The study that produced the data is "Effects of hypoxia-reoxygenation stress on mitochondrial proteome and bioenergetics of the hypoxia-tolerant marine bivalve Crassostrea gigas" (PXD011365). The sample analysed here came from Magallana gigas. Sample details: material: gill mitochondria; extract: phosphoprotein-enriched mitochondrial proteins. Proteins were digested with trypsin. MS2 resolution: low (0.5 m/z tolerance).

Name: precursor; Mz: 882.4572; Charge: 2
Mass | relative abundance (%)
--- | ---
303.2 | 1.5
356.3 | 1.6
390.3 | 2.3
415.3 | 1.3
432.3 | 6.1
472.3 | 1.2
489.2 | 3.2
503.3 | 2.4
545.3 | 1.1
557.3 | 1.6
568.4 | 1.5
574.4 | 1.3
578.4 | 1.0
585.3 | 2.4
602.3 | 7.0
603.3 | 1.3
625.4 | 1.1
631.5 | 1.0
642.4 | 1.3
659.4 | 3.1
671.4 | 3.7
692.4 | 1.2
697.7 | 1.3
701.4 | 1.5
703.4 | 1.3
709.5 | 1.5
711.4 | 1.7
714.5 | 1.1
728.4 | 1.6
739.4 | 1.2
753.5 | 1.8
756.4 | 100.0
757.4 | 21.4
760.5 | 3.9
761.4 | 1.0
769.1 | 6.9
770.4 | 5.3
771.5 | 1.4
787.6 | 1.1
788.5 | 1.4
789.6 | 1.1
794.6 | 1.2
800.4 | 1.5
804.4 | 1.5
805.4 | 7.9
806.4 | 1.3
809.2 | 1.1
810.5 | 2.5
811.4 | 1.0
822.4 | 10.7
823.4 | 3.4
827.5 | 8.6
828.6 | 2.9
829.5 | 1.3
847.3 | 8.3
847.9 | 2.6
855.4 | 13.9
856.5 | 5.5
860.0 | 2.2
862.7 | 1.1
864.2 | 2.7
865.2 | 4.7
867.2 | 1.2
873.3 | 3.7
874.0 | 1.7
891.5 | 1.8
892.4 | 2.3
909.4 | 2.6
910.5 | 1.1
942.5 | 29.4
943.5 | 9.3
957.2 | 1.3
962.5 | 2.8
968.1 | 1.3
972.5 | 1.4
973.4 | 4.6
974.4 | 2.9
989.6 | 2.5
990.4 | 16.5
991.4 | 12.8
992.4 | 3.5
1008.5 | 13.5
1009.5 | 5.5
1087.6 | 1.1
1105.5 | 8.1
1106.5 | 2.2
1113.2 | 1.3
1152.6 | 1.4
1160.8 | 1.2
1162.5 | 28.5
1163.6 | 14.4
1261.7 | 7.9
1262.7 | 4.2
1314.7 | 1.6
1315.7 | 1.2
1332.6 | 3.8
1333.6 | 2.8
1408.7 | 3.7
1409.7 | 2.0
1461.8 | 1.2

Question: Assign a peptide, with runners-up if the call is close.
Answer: INQFVGYSVPNIEQR
How sure: 99%

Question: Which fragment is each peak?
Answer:
y3	432.3
y6	756.4
y7	855.4
y8	942.5
y10	1162.5
y11	1261.7
y12	1408.7
b4	503.3
b5	602.3
b7	822.4
b8	909.4
b9	1008.5
b12	1332.6
b5-17	585.3
b7-17	805.4
b8-17	892.4
b9-18	990.4
y9 or b10	1105.5
precursor-18(2+)	873.3
b5 M+1	603.3
y6 M+1	757.4
b7-17 M+1	806.4
b7 M+1	823.4
y7 M+1	856.5
b8 M+1	910.5
y8 M+1	943.5
b9 M+1	1009.5
y10 M+1	1163.6
y11 M+1	1262.7
b12 M+1	1333.6
y12 M+1	1409.7

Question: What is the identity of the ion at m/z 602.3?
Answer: Identity of m/z 602.3: b5 - the first 5 residues (INQFV), charge 1+.